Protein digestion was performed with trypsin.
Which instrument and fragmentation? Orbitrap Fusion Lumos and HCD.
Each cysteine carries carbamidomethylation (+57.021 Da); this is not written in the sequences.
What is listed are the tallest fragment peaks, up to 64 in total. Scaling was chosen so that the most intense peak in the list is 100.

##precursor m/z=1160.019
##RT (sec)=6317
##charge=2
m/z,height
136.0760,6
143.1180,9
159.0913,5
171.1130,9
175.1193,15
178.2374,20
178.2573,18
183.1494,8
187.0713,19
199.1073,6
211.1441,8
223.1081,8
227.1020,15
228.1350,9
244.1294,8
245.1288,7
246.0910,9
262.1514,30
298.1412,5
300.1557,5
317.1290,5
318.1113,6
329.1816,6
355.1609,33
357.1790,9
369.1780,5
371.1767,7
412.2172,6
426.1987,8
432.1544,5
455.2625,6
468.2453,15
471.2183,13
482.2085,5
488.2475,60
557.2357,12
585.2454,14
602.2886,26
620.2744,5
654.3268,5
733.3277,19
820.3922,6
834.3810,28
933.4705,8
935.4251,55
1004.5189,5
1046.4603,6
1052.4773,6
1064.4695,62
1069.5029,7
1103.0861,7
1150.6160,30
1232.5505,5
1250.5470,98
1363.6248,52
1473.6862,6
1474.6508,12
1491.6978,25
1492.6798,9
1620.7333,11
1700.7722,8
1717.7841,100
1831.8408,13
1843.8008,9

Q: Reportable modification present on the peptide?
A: No.

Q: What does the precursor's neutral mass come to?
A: Mass (neutral) 2318.023 Da, computed as (m/z − 1.00728) × 2.

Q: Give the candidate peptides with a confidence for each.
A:
- GLGEMNPEQLWETTMNPESR - 0.99

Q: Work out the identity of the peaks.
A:
y1+: 175.1193
y2+: 262.1514
y4+: 488.2475
y5+: 602.2886
y6+: 733.3277
y7+: 834.3810
y8+: 935.4251
y9+: 1064.4695
y10+: 1250.5470
y11+: 1363.6248
y12+: 1491.6978
y13+: 1620.7333
y15+: 1831.8408
y17++: 1046.4603
b2+: 171.1130
b3+: 228.1350
b4+: 357.1790
b10+: 1069.5029
y2-NH3+: 245.1288
y4-NH3+: 471.2183
y10-H2O+: 1232.5505
y12-H2O+: 1473.6862
y12-NH3+: 1474.6508
y14-NH3+: 1700.7722
b10-NH3+: 1052.4773
a2+: 143.1180
a4+: 329.1816
internal-GE: 187.0713
internal-PE-CO: 199.1073
internal-PE: 227.1020
internal-MN: 246.0910
internal-LGE: 300.1557
internal-GEM: 318.1113
internal-PEQ: 355.1609
internal-GEMN: 432.1544
internal-PEQL: 468.2453
internal-PEQLW: 654.3268
imm W: 159.0913